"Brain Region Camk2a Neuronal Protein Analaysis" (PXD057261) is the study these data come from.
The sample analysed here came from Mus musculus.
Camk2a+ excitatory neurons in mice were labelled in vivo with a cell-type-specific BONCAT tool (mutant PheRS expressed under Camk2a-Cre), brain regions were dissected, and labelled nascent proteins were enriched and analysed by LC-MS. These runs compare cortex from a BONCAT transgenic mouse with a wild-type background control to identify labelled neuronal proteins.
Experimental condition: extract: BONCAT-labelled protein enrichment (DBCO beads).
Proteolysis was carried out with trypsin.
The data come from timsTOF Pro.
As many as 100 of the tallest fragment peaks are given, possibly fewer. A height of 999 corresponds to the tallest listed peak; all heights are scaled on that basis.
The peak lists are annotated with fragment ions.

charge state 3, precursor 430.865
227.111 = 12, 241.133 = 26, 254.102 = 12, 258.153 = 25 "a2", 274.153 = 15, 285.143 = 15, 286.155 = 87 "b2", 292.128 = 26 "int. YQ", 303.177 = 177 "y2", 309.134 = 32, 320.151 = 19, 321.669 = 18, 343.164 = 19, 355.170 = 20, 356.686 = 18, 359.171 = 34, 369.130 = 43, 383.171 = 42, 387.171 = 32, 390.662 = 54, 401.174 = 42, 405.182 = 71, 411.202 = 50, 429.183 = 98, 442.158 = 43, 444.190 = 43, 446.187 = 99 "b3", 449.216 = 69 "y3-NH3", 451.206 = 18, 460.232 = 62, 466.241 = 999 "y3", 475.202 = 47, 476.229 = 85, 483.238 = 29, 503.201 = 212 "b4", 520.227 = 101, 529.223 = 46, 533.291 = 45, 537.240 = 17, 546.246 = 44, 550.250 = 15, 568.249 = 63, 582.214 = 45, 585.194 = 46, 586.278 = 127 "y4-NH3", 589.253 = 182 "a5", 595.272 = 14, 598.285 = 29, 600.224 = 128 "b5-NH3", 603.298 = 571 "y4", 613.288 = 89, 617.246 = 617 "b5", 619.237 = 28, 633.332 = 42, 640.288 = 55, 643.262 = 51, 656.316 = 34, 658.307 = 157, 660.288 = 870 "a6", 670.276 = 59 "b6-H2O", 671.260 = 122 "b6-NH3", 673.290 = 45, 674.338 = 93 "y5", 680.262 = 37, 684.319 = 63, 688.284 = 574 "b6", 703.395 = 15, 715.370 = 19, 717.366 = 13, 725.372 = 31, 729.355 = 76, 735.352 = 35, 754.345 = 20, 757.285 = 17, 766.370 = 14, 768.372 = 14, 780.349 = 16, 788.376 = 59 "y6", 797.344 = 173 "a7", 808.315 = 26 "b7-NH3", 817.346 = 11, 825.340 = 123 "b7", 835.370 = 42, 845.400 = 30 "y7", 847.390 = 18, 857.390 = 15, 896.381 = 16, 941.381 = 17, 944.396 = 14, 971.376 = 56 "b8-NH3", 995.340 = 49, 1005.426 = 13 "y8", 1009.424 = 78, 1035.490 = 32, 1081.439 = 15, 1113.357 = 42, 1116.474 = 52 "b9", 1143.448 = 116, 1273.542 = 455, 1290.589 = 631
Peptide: REC(cam)GNAHYQR
Conf.: confident, 99%
Calculated monoisotopic mass: 1289.5684 Da
Intensity explained: 59%
Bonds covered: 8 of 9
From protein: Peptidyl-prolyl cis-trans isomerase FKBP8 (Fkbp8, O35465)
Location: 215-224
Organism: Mus musculus
Observed mass: 1289.573 Da